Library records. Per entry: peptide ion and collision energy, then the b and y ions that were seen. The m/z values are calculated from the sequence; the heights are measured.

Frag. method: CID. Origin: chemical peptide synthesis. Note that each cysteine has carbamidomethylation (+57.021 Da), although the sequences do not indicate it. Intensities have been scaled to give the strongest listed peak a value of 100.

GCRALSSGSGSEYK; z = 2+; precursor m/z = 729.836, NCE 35
310.176 32.0 <y2>,
374.160 7.0 <b3>,
439.219 3.0 <y3>,
445.198 4.0 <b4>,
510.730 2.0 <b11 2+>,
526.251 4.0 <y4>,
543.259 1.0 <y11 2+>,
558.282 18.0 <b5>,
575.251 3.0 <b12 2+>,
583.272 8.0 <y5>,
621.310 4.0 <y12 2+>,
645.314 10.0 <b6>,
656.783 3.0 <b13 2+>,
670.304 6.0 <y6>,
701.325 3.0 <y13 2+>,
789.367 7.0 <b8>,
814.358 12.0 <y8>,
876.399 10.0 <b9>,
901.390 22.0 <y9>,
933.421 9.0 <b10>,
1014.474 6.0 <y10>,
1020.453 10.0 <b11>,
1085.511 10.0 <y11>,
1149.495 100.0 <b12>,
1312.559 29.0 <b13>

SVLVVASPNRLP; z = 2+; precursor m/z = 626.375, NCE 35
187.108 2.0 <b2>,
300.192 22.0 <b3>,
385.256 3.0 <y3>,
399.260 35.0 <b4>,
427.248 2.0 <y8 2+>,
476.782 5.0 <y9 2+>,
498.329 33.0 <b5>,
499.299 9.0 <y4>,
512.301 1.0 <b10 2+>,
533.324 15.0 <y10 2+>,
569.366 43.0 <b6>,
582.859 2.0 <y11 2+>,
596.352 68.0 <y5>,
656.398 26.0 <b7>,
683.383 100.0 <y6>,
754.421 99.0 <y7>,
853.489 76.0 <y8>,
867.493 2.0 <b9>,
952.557 15.0 <y9>,
1065.641 2.0 <y10>

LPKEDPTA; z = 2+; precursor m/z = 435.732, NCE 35
191.103 3.0 <y2>,
211.144 5.0 <b2>,
288.155 28.0 <y3>,
339.239 2.0 <b3>,
340.684 3.0 <b6 2+>,
379.190 56.0 <y7 2+>,
391.208 100.0 <b7 2+>,
403.182 4.0 <y4>,
468.282 2.0 <b4>,
583.309 34.0 <b5>,
660.320 17.0 <y6>,
680.361 5.0 <b6>,
757.373 34.0 <y7>,
781.409 5.0 <b7>

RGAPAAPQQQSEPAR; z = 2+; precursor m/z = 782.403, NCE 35
285.167 2.0 <b3>,
343.209 40.0 <y3>,
382.220 1.0 <b4>,
408.204 3.0 <y7 2+>,
453.257 8.0 <b5>,
472.251 2.0 <y4>,
520.760 3.0 <y9 2+>,
524.294 24.0 <b6>,
556.278 2.0 <y10 2+>,
559.283 5.0 <y5>,
621.347 2.0 <b7>,
640.323 5.0 <y12 2+>,
687.342 4.0 <y6>,
704.352 2.0 <y14 2+>,
749.405 13.0 <b8>,
815.401 4.0 <y7>,
877.464 7.0 <b9>,
1005.522 17.0 <b10>,
1040.512 31.0 <y9>,
1092.554 9.0 <b11>,
1111.549 11.0 <y10>,
1182.586 3.0 <y11>,
1221.597 100.0 <b12>,
1279.639 12.0 <y12>,
1350.676 7.0 <y13>,
1389.687 17.0 <b14>,
1407.698 20.0 <y14>

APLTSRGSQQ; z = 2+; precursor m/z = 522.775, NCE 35
147.076 2.0 <y1>,
169.097 10.0 <b2>,
275.135 5.0 <y2>,
282.181 23.0 <b3>,
313.685 1.0 <b6 2+>,
342.195 12.0 <b7 2+>,
362.167 2.0 <y3>,
383.229 13.0 <b4>,
385.711 4.0 <b8 2+>,
419.188 8.0 <y4>,
438.730 23.0 <y8 2+>,
449.741 38.0 <b9 2+>,
470.261 9.0 <b5>,
487.257 100.0 <y9 2+>,
575.290 15.0 <y5>,
626.362 18.0 <b6>,
662.322 56.0 <y6>,
683.383 6.0 <b7>,
763.369 94.0 <y7>,
770.416 41.0 <b8>,
876.453 52.0 <y8>,
898.474 74.0 <b9>,
973.506 1.0 <y9>

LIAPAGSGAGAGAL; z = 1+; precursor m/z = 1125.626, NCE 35
516.278 2.0 <y7>,
603.310 2.0 <y8>,
610.356 2.0 <b7>,
660.331 6.0 <y9>,
667.377 2.0 <b8>,
731.368 1.0 <y10>,
738.414 8.0 <b9>,
795.436 5.0 <b10>,
828.421 100.0 <y11>,
866.473 19.0 <b11>,
899.458 49.0 <y12>,
923.495 10.0 <b12>,
994.532 45.0 <b13>

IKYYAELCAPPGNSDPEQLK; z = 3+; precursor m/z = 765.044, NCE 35
242.186 2.0 <b2>,
542.767 8.0 <y10 2+>,
556.776 4.0 <b9 2+>,
568.313 9.0 <b4>,
591.293 100.0 <y11 2+>,
605.302 4.0 <b10 2+>,
614.351 21.0 <y5>,
626.812 10.0 <y12 2+>,
639.350 4.0 <b5>,
682.339 1.0 <b12 2+>,
706.827 9.0 <y13 2+>,
729.378 5.0 <y6>,
739.361 5.0 <b13 2+>,
816.410 7.0 <y7>,
827.891 2.0 <y15 2+>,
840.390 14.0 <b15 2+>,
863.409 3.0 <y16 2+>,
881.477 9.0 <b7>,
930.453 5.0 <y8>,
944.941 3.0 <y17 2+>,
987.474 4.0 <y9>,
1017.467 3.0 <b18 2+>,
1026.473 7.0 <y18 2+>,
1041.507 8.0 <b8>,
1074.009 4.0 <b19 2+>,
1084.527 19.0 <y10>,
1112.544 59.0 <b9>,
1181.580 16.0 <y11>,
1252.617 3.0 <y12>

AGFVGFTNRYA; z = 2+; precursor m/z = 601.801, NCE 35
253.118 8.0 <y2>,
276.134 16.0 <b3>,
375.203 19.0 <b4>,
409.219 8.0 <y3>,
432.224 11.0 <b5>,
464.238 11.0 <y8 2+>,
475.746 27.0 <b9 2+>,
523.262 35.0 <y4>,
537.772 8.0 <y9 2+>,
557.277 100.0 <b10 2+>,
566.283 14.0 <y10 2+>,
579.293 58.0 <b6>,
624.310 28.0 <y5>,
680.340 4.0 <b7>,
771.378 21.0 <y6>,
828.400 71.0 <y7>,
927.468 16.0 <y8>,
950.484 16.0 <b9>

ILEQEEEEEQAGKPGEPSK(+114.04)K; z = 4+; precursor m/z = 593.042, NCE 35
195.129 1.0 <y2 2+>,
227.175 5.0 <b2>,
234.798 2.0 <y5 3+>,
286.156 1.0 <y7 3+>,
287.171 11.0 <y4 2+>,
328.854 3.0 <y8 3+>,
351.693 2.0 <y5 2+>,
356.218 8.0 <b3>,
389.251 3.0 <y2>,
414.226 11.0 <y11 3+>,
428.730 6.0 <y7 2+>,
457.241 7.0 <y12 3+>,
476.283 3.0 <y3>,
484.277 9.0 <b4>,
492.777 6.0 <y8 2+>,
521.288 100.0 <y9 2+>,
543.269 15.0 <y14 3+>,
556.807 69.0 <y10 2+>,
573.336 79.0 <y4>,
586.283 15.0 <y15 3+>,
613.319 15.0 <b5>,
620.836 49.0 <y11 2+>,
671.984 6.0 <y17 3+>,
685.357 18.0 <y12 2+>,
702.378 3.0 <y5>,
714.998 17.0 <y18 3+>,
741.685 7.0 <b19 3+>,
742.362 18.0 <b6>,
749.878 4.0 <y13 2+>,
752.692 18.0 <y19 3+>,
757.354 5.0 <b13 2+>,
759.400 5.0 <y6>,
805.881 6.0 <b14 2+>,
814.400 8.0 <y14 2+>,
856.452 2.0 <y7>,
871.404 14.0 <b7>,
898.913 7.0 <b16 2+>,
943.442 1.0 <y16 2+>,
1000.447 13.0 <b8>,
1129.490 3.0 <b9>

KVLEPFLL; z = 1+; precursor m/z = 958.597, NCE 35
470.297 35.0 <b4>,
489.307 48.0 <y4>,
567.350 5.0 <b5>,
618.350 6.0 <y5>,
714.419 17.0 <b6>,
731.434 4.0 <y6>,
827.503 100.0 <b7>,
830.502 2.0 <y7>